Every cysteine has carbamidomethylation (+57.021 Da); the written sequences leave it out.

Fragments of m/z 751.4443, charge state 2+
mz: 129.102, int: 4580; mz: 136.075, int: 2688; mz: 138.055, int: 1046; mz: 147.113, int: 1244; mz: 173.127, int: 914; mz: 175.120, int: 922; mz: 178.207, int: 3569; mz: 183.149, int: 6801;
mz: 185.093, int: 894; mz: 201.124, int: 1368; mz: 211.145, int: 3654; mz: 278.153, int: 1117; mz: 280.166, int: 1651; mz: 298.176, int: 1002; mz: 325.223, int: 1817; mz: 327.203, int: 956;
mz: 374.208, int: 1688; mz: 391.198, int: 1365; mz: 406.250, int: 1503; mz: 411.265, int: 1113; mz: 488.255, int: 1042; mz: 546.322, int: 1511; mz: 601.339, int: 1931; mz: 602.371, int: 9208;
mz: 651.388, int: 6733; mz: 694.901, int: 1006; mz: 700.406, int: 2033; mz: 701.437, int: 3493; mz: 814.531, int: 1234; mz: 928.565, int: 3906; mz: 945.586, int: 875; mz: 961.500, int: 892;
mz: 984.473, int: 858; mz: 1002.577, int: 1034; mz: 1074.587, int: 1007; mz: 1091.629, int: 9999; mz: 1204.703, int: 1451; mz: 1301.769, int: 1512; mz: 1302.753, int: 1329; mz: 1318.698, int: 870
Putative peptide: LSPIYNLVPVKMK
Estimated confidence: very strong
PTMs: none | Calculated monoisotopic mass: 1500.8738 Da | Mass error: +0.2 ppm | Explained intensity: 86% | Bonds covered: 11 of 12 | Protein's organism: Macaca mulatta | Residues the ladder does not order: P9-V10
Assigned peaks:
mz: 129.102, int: 4580 "y1-18"; mz: 136.075, int: 2688 "imm Y"; mz: 138.055, int: 1046 "?"; mz: 147.113, int: 1244 "y1"; mz: 173.127, int: 914 "a2"; mz: 175.120, int: 922 "?"; mz: 178.207, int: 3569 "?"; mz: 183.149, int: 6801 "int PI-28";
mz: 185.093, int: 894 "int SP"; mz: 201.124, int: 1368 "b2"; mz: 211.145, int: 3654 "int PI"; mz: 278.153, int: 1117 "y2"; mz: 280.166, int: 1651 "b3-18"; mz: 298.176, int: 1002 "b3"; mz: 325.223, int: 1817 "int PVK"; mz: 327.203, int: 956 "int NLV";
mz: 374.208, int: 1688 "int PIY"; mz: 391.198, int: 1365 "int IYN"; mz: 406.250, int: 1503 "y3"; mz: 411.265, int: 1113 "b4"; mz: 488.255, int: 1042 "?"; mz: 546.322, int: 1511 "y9^2+"; mz: 601.339, int: 1931 "int PIYNL"; mz: 602.371, int: 9208 "y5";
mz: 651.388, int: 6733 "y11^2+"; mz: 694.901, int: 1006 "y12^2+"; mz: 700.406, int: 2033 "int PIYNLV"; mz: 701.437, int: 3493 "y6"; mz: 814.531, int: 1234 "y7"; mz: 928.565, int: 3906 "y8"; mz: 945.586, int: 875 "?"; mz: 961.500, int: 892 "?";
mz: 984.473, int: 858 "?"; mz: 1002.577, int: 1034 "?"; mz: 1074.587, int: 1007 "y9-17"; mz: 1091.629, int: 9999 "y9"; mz: 1204.703, int: 1451 "y10"; mz: 1301.769, int: 1512 "y11"; mz: 1302.753, int: 1329 "?"; mz: 1318.698, int: 870 "?"

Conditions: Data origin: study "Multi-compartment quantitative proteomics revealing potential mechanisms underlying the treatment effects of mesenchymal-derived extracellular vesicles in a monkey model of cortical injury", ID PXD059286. The sample is from Macaca mulatta. Aged female rhesus monkeys received a cortical injury to the hand area of primary motor cortex and were given intravenous vehicle (PBS) or mesenchymal stromal cell-derived extracellular vesicles; brain tissue, CSF and plasma proteomes were profiled over time. These runs are depleted plasma collected 14 days after injury, before the second infusion, from six monkeys. Sample conditions: material: depleted plasma; health: cortical injury of primary motor cortex; time: 14 days after injury (before second infusion). The digesting enzyme was trypsin. Spectra were acquired by HCD fragmentation; the instrument was Orbitrap Fusion Lumos.